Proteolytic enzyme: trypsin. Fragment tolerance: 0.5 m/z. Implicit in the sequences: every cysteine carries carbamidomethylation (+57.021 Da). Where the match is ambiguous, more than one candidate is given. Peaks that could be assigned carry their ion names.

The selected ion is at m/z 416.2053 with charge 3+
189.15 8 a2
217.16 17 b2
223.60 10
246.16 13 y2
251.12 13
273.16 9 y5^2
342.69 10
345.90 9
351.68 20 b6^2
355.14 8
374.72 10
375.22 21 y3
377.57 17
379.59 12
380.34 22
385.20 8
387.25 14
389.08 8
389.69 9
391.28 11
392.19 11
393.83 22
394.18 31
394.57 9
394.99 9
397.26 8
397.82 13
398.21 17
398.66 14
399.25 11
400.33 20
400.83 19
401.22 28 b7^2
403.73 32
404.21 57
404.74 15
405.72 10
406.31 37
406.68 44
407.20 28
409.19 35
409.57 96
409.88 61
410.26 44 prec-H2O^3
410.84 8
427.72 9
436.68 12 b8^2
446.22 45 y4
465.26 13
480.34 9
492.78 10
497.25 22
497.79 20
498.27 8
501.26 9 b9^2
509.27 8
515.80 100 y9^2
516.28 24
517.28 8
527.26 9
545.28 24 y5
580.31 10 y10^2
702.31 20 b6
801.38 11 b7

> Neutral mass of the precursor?
The calculation (m/z − 1.00728) × 3 returns 1245.594 Da.

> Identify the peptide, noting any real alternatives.
  SEERAEVAEAR | 99%

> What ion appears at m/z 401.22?
The identity of the m/z 401.22 peak is b7^2: the first 7 residues (SEERAEV), charge 2+.